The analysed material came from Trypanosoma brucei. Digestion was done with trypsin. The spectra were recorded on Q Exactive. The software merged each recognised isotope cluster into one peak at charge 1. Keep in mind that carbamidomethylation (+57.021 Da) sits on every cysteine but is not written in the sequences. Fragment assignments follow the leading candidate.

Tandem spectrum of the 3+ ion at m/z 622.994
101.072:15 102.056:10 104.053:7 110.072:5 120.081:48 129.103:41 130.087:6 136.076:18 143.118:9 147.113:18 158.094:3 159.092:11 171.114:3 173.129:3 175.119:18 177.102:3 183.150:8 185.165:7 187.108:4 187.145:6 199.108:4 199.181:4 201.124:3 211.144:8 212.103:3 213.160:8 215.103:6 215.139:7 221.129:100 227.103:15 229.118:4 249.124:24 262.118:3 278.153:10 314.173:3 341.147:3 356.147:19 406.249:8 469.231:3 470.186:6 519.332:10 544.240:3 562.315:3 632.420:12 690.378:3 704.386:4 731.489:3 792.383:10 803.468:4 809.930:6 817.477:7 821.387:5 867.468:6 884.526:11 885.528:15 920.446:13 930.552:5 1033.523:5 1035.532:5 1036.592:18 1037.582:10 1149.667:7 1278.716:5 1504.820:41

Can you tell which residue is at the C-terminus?
K, that is, lysine.

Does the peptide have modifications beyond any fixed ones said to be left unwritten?
No modifications to list.

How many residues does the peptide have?
Number of residues: 16.

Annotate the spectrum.
| m/z | ion |
|---|---|
| 147.11 | y1 |
| 278.15 | y2 |
| 406.25 | y3 |
| 519.33 | y4 |
| 632.42 | y5 |
| 731.49 | y6 |
| 1036.59 | y9 |
| 1149.67 | y10 |
| 1278.72 | y11 |
| 704.39 | y12²⁺ |
| 1504.82 | y13 |
| 809.93 | y14²⁺ |
| 249.12 | b2 |
| 129.10 | y1-H2O |
| 130.09 | y1-NH3 |
| 221.13 | a2 |
| 173.13 | int(IS-CO) |
| 185.17 | int(VL-CO) |
| 199.11 | int(PE-CO) |
| 201.12 | int(IS) |
| 212.10 | int(NP) |
| 213.16 | int(VL) |
| 227.10 | int(PE) |
| 262.12 | int(FN) |
| 341.15 | int(NPE) |
| 356.15 | int(PEE) |
| 469.23 | int(PEEI) |
| 470.19 | int(NPEE) |
| 102.06 | immonium E |
| 104.05 | immonium M |
| 120.08 | immonium F |

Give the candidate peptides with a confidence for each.
TFNPEEISSMVLLKMK 99%

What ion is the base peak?
The peak at m/z 221.129 is the ion a2, which here means the first 2 residues (TF), charge 1+, minus CO.

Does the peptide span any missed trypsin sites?
1 skipped, after K14.

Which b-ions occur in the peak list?
b2.

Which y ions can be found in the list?
y1, y2, y3, y4, y5, y6, y9, y10, y11, y12, y13 and y14.